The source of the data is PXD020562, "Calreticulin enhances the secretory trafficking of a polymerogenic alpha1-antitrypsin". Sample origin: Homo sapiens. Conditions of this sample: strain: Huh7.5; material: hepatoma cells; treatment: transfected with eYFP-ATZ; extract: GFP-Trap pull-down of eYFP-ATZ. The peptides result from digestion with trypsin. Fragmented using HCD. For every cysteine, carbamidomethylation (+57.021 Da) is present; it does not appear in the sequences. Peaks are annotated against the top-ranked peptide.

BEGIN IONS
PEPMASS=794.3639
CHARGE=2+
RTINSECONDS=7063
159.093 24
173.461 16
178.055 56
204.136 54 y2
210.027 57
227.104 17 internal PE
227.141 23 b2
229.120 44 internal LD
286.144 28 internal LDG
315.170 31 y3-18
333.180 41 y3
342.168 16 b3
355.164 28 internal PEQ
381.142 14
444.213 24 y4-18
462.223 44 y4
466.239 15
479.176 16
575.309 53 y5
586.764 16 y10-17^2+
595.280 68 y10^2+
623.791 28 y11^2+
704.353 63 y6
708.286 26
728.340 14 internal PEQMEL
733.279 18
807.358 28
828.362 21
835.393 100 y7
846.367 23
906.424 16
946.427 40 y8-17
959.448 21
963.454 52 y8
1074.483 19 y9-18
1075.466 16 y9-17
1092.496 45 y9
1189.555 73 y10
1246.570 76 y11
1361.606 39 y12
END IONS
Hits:
1) [Acetyl]-ALDGPEQMELEEGK	confident
Chemical formula: C66H106N16O27S
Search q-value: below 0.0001
Protein match: 26S proteasome regulatory subunit 8 (PSMC5, P62195)
Position in protein: 2-15
Protein's organism: Homo sapiens
Order not shown by the fragments: A1-L2, G13-K14